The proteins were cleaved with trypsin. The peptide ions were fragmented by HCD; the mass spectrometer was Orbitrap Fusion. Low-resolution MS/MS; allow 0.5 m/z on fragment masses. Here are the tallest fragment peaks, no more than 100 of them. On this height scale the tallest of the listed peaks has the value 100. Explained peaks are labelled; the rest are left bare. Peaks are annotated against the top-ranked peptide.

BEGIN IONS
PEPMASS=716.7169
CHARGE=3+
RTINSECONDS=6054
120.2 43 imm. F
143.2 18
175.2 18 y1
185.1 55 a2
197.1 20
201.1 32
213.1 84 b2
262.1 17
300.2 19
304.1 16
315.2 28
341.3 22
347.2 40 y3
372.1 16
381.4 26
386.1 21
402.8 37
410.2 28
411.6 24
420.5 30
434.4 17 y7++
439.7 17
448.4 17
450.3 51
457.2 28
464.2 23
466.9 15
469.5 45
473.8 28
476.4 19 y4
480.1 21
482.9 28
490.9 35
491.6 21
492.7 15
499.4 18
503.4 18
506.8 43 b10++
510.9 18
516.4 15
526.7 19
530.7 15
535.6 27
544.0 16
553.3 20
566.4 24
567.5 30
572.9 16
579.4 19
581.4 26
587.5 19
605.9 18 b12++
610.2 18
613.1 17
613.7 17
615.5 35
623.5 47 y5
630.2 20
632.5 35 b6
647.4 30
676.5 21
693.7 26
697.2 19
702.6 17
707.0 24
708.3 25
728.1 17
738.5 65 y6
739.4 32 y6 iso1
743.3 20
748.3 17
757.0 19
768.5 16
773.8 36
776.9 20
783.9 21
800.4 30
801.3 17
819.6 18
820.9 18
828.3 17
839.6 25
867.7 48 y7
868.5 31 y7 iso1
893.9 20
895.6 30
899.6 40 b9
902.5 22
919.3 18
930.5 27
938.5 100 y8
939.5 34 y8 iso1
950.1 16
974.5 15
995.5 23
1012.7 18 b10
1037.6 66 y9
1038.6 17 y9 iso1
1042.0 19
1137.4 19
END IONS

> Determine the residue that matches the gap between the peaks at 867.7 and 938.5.
Taking the difference yields 70.8, in agreement with alanine (A), residue mass 71.0.

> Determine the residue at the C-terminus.
R, arginine.

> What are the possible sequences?
IVFSGQPVALVVAEDFETAR (confidence 0.99)

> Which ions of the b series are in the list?
b2, b6, b9, b10 and b12.

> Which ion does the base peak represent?
m/z: 938.5 | Ion: y8 | Description: the last 8 residues (AEDFETAR), charge 1+

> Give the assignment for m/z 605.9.
The ion b12++ gives the peak at m/z 605.9; it corresponds to the first 12 residues (IVFSGQPVALVV), charge 2+.